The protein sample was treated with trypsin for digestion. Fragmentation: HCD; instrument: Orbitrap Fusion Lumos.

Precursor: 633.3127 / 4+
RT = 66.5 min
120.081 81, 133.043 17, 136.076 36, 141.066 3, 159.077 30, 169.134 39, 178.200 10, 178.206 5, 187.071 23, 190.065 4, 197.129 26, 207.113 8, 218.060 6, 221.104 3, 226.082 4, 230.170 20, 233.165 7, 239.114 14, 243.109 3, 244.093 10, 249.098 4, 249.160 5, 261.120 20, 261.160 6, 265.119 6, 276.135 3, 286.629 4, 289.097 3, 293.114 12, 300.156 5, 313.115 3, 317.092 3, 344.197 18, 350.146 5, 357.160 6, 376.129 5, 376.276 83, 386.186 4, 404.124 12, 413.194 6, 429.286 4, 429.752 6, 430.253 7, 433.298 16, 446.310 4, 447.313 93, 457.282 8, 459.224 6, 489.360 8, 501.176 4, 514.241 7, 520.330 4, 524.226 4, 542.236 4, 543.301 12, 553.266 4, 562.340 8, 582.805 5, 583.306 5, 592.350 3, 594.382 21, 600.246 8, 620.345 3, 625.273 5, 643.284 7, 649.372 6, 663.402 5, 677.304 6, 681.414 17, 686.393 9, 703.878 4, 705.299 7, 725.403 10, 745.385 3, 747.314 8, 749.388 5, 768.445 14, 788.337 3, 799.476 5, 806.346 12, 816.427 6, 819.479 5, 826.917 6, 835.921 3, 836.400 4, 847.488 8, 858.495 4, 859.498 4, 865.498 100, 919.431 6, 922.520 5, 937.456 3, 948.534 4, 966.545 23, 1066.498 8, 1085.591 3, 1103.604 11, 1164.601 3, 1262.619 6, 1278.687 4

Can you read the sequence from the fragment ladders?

The precursor ion at m/z 633.3127 carries charge 4+, so its neutral mass is 2529.222 Da.

Reading the y ions from the C-terminus, with water plus a proton (19.018) as the start:
y1 376.276: +357.258 = K(+229.16)
y2 447.313: +71.037 = A
y3 594.382: +147.069 = F
y4 681.414: +87.032 = S
y5 768.445: +87.031 = S
y6 865.498: +97.053 = P
y7 966.545: +101.047 = T
y8 1103.604: +137.059 = H
From the last y ion up to MH+: 1426.62 = an unread stretch

Start at 1.007 (a proton) and follow the b series from the N-terminus:
b ion 187.071: +186.064 = a gap that fits W, or A + D, or E + G (order open)
b ion 244.093: +57.022 = G
b ion 404.124: +160.031 = C(+57.02)
b ion 501.176: +97.052 = P
b ion 600.246: +99.070 = V
b ion 747.314: +147.068 = F

From b 747.314, y 1103.604 and the neutral mass: 680.32 = an unread stretch

These steps get as far as [gap 186.064]GC[Carbamidomethyl]PVF[gap 680.32]HTPSSFAK[TMT6plex], leaving the gaps open.

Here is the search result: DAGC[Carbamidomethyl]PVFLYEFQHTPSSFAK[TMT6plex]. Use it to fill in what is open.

186.064 Da is DA, whose residues add up to 186.064.
680.32 Da is LYEFQ, whose residues add up to 680.317.
The peptide's calculated mass is 2529.220 Da.

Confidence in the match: 0.99
Interpreted peaks: 376.276: y1, 447.313: y2, 594.382: y3, 681.414: y4, 768.445: y5, 865.498: y6, 966.545: y7, 1103.604: y8, 835.921: y12^2, 187.071: b2, 244.093: b3, 404.124: b4, 501.176: b5, 600.246: b6, 747.314: b7, 663.402: y4-18, 847.488: y6-18, 948.534: y7-18, 1085.591: y8-18, 543.301: y8-18^2, 745.385: y11-18^2, 826.917: y12-18^2, 226.082: b3-18, 159.077: a2, 376.129: a4, 169.134: int(PV-28), 190.065: int(GC[Carbamidomethyl]-28), 197.129: int(PV), 218.060: int(GC[Carbamidomethyl]), 221.104: int(HT-18), 233.165: int(FL-28), 239.114: int(HT), 261.160: int(FL), 265.119: int(YE-28), 276.135: int(FQ), 289.097: int(AGC[Carbamidomethyl]), 293.114: int(YE), 344.197: int(PVF), 357.160: int(C[Carbamidomethyl]PV), 413.194: int(FQH), 457.282: int(PVFL), 514.241: int(FQHT), 542.236: int(EFQH), 553.266: int(FLYE), 620.345: int(PVFLY), 749.388: int(PVFLYE), 120.081: imm F, 133.043: imm C(cam), 136.076: imm Y, 230.170: cleaved tag